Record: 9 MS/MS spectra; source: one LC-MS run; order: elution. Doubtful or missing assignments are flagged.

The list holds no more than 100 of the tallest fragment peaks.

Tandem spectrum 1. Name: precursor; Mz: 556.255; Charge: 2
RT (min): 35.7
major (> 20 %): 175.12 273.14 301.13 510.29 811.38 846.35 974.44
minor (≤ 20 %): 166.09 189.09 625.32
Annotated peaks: a2 (273.14); b2 (301.13); y4 (510.29); y5 (625.32); y7 (811.38); y8 (974.44)
Ranking:
  HYADDVLEK with a sodium ion in place of a proton (+21.982 Da); the site is not settled, 90%

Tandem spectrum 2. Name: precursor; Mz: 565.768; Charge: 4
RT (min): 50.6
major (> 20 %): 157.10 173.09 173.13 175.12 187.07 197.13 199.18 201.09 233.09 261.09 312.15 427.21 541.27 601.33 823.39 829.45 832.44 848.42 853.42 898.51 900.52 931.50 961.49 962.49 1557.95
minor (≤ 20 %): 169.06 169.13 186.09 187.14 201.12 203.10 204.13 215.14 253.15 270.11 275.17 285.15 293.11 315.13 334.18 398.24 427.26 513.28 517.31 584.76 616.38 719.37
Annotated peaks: -
Ranking: unidentified

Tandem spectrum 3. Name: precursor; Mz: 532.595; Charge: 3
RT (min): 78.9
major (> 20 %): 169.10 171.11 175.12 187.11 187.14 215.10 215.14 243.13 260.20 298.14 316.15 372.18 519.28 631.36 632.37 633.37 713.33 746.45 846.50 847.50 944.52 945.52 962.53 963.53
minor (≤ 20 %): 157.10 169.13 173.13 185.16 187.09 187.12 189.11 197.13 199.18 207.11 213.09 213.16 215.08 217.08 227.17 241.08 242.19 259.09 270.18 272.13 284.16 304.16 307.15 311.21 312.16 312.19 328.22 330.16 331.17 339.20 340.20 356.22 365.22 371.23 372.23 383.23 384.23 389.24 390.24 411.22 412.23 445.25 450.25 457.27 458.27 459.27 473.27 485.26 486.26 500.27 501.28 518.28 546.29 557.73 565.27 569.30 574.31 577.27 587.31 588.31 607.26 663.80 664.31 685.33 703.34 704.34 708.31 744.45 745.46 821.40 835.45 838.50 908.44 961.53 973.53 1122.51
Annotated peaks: -
Ranking: unidentified

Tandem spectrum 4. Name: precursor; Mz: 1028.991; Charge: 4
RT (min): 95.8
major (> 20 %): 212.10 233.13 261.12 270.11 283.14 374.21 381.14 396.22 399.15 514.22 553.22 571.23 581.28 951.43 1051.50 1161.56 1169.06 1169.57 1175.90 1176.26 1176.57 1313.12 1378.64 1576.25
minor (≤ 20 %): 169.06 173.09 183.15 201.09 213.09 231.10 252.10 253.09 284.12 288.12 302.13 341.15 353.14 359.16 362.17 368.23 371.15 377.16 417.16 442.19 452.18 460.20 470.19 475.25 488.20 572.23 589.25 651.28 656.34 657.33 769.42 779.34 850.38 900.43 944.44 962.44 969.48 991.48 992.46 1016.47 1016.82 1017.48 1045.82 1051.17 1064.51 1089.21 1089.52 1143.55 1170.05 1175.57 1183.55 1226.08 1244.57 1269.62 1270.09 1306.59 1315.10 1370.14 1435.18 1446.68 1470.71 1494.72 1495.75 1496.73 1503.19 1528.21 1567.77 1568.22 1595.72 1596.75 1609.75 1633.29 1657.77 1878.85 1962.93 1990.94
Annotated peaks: b3 (284.12); y3-H2O (359.16); y3 (377.16); y4 (514.22); y10(2+) (581.28); y5 (651.28); y12-H2O(2+) (657.33); y6 (779.34); y7 (850.38); y8 (951.43); y9 (1064.51); y10-H2O (1143.55); y10 (1161.56); y20(2+) (1169.06); y20(2+)+i (1169.57); y21(2+) (1226.08); y13 (1494.72); y14 (1609.75)
Ranking:
  GPEC[Carbamidomethyl]TPYLPNAIM[Oxidation]TTNPYVRPDDYGIPITAQHHDDK, 75%
  GPEC[Carbamidomethyl]TP[Oxidation]YLPNAIMTTNPYVRPDDYGIPITAQHHDDK, 5%
  GPEC[Carbamidomethyl]TPYLP[Oxidation]NAIMTTNPYVRPDDYGIPITAQHHDDK, 5%
Source protein: Nitrate oxidoreductase subunit alpha (NSPZN2_180002, A0ABM8RCL4)

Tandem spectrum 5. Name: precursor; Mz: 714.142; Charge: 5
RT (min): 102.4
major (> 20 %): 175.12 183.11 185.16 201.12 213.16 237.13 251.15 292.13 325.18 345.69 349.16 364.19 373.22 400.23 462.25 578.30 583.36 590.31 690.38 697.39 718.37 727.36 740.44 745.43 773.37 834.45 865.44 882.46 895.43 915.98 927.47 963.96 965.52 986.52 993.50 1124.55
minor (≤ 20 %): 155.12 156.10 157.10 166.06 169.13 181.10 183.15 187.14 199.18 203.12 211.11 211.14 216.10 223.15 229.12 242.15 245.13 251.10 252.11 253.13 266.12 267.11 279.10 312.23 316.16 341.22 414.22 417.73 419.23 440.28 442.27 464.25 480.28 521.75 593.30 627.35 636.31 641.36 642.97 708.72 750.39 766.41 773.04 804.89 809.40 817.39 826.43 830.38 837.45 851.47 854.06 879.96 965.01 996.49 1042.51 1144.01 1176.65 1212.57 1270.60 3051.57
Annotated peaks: y2 (349.16); y5(2+) (364.19); y3 (462.25); y7(2+) (464.25); y8(2+) (521.75); y9(2+) (578.30); y4 (590.31); y5 (727.36); y6-NH3 (809.40); y6 (826.43); y7 (927.47); y8 (1042.51); y10 (1270.60)
Ranking:
  EIDAM[Oxidation]PVWQMYLVHFQD[Methyl]YDLDTVHQIC[Carbamidomethyl]R[Methyl], 10%
  EID[Methyl]AM[Oxidation]PVWQMYLVHFQDYDLDTVHQIC[Carbamidomethyl]R[Methyl], 10%
  E[Methyl]IDAM[Oxidation]PVWQMYLVHFQDYDLDTVHQIC[Carbamidomethyl]R[Methyl], 5%

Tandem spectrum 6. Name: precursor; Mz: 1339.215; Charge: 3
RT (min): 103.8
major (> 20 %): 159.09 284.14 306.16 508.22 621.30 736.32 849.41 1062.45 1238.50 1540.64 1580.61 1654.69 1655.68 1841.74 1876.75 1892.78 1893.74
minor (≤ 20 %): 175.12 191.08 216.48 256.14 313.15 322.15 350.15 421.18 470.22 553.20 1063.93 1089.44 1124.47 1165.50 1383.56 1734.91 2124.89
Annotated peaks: -
Ranking: none found

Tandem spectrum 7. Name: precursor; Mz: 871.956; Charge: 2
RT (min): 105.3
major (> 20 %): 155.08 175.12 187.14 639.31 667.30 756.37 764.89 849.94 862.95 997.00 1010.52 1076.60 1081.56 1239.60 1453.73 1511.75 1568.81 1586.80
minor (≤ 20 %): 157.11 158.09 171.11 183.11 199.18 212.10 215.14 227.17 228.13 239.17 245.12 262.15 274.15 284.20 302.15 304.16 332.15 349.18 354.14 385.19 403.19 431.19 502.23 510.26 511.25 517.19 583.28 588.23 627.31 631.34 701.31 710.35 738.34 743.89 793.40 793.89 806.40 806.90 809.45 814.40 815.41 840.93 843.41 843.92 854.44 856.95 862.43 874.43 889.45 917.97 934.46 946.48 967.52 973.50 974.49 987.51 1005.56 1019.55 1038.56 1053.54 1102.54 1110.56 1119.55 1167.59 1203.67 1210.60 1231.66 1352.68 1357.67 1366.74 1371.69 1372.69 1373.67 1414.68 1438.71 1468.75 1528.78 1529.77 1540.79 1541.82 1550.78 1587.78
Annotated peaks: internal PG (155.08); y1-H2O (157.11); y1-NH3 (158.09); y1 (175.12); a2 (187.14); internal LL-CO (199.18); b2 (215.14); internal LL (227.17); y2-NH3 (245.12); y2 (262.15); a3 (284.20); internal PGF (302.15); y3-NH3 (332.15); y3 (349.18); internal TPGF (403.19); y5 (583.28); a6 (639.31); b6 (667.30); a7 (710.35); b7 (738.34); y14-NH3(2+) (756.37); y14(2+) (764.89); y15-H2O(2+) (806.40); y15-NH3(2+) (806.90); y7 (809.45); y15(2+) (815.41); precursor-H2O(2+) (862.95); b9 (934.46); y9 (1005.56); y10 (1076.60); a12 (1203.67); y11-NH3 (1210.60); b12 (1231.66); y12-NH3 (1357.67); y13-NH3 (1414.68); y14-NH3 (1511.75); y14 (1528.78); y14+i (1529.77); a15 (1540.79); b15-H2O (1550.78); b15 (1568.81)
Ranking:
  LTPGFEAPVLLAYSSR, carrying a sodium ion in place of a proton (+21.982 Da) at an undetermined site, 90%

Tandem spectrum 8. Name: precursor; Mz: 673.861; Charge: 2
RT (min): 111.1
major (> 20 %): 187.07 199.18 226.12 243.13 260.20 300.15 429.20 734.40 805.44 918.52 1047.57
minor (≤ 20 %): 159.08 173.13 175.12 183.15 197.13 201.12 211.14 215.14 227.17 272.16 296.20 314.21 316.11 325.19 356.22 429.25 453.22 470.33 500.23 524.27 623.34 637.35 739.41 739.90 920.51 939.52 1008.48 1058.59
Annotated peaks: -
Ranking: no peptide assigned

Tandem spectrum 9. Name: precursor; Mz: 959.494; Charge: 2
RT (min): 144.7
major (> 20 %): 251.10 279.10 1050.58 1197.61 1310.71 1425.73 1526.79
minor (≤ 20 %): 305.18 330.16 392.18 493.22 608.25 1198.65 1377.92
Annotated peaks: a2 (251.10); b2 (279.10); y3 (305.18); internal LTD (330.16); b3 (392.18); b4 (493.22); b5 (608.25); y10 (1050.58); y11 (1197.61); y12 (1310.71); y13 (1425.73); y14 (1526.79)
Ranking:
  DYLTDLFPILEIGTSAK with a sodium ion in place of a proton (+21.982 Da) (unlocalised), 40%

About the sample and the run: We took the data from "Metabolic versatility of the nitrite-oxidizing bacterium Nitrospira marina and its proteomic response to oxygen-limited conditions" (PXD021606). The biological source of the sample is Nitrospira marina Nb-295. Sample details: strain: Nb-295; material: cells. The enzyme used for digestion was trypsin. The instrument was Q Exactive.